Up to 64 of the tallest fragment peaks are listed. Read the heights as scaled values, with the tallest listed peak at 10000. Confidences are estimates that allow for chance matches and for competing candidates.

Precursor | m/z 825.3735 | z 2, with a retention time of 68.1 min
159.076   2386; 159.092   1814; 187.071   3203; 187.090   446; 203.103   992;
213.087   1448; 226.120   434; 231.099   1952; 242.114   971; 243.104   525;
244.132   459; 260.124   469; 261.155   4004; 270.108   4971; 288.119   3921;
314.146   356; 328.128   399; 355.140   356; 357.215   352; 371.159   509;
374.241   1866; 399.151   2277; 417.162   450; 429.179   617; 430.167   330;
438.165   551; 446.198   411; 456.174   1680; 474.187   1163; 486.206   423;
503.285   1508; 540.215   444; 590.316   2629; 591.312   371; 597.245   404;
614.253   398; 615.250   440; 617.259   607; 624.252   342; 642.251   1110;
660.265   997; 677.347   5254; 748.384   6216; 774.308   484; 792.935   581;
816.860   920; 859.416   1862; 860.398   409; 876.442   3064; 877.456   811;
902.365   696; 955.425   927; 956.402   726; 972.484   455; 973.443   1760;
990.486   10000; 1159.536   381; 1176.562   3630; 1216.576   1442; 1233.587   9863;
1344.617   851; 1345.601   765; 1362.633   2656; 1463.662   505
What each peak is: [(261.155, "y_2 +NK"), (374.241, "y_3 +L"), (503.285, "y_4 +E"), (590.316, "y_5 +S"), (677.347, "y_6 +S"), (748.384, "y_7 +A"), (876.442, "y_8 +Q"), (990.486, "y_9 +N"), (1176.562, "y_10 +W"), (1233.587, "y_11 +G"), (1362.633, "y_12 +E"), (1463.662, "y_13 +T"), (187.071, "b_2 +DA"), (288.119, "b_3 +T"), (417.162, "b_4 +E"), (474.187, "b_5 +G"), (660.265, "b_6 +W"), (774.308, "b_7 +N"), (902.365, "b_8 +Q"), (244.132, "y_2-NH3"), (357.215, "y_3-NH3"), (859.416, "y_8-NH3"), (972.484, "y_9-H2O"), (1159.536, "y_10-NH3"), (1344.617, "y_12-H2O"), (1345.601, "y_12-NH3"), (270.108, "b_3-H2O"), (399.151, "b_4-H2O"), (456.174, "b_5-H2O"), (642.251, "b_6-H2O"), (159.076, "a_2"), (260.124, "a_3"), (816.860, "p-NH3++"), (203.103, "internal-TE-CO"), (213.087, "internal-TE-H2O"), (231.099, "internal-TE"), (314.146, "internal-NQA"), (486.206, "internal-GWNQ"), (159.092, "Imm-W")]
Rank 1: DATEGWNQASSELNK
Estimated confidence: firm, 99%
Calculated mass: 1648.7329 Da; Mass error: -0.3 ppm; Matched intensity: 85%; Backbone bonds with an ion: 12 of 14; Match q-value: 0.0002; Protein's organism: Ramazzottius varieornatus

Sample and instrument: The study's record names Ramazzottius varieornatus and Hypsibius exemplaris. Recorded for this sample: material: storage cells; treatment: starved 48 h. The proteins had been digested by trypsin. Acquisition details: instrument Orbitrap Exploris 480, fragmentation HCD.